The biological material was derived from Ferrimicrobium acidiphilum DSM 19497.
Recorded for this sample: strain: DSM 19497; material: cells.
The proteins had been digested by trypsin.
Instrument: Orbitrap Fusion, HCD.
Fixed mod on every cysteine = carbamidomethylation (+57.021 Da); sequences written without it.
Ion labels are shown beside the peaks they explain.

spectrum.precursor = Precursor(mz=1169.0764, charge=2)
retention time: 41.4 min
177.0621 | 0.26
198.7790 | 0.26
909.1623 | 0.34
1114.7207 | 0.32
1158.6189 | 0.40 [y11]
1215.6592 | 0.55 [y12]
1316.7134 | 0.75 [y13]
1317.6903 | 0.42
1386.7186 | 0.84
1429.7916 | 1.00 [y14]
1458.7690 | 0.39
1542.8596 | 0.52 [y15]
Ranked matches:
#1 AMM(+15.99)QDMAILTGGQVISEEVGLK (20%)
#2 AMMQDM(+15.99)AILTGGQVISEEVGLK (20%)
#3 AM(+15.99)MQDMAILTGGQVISEEVGLK (15%)
#4 something unlisted (45%)
Observed mass: 2336.138 Da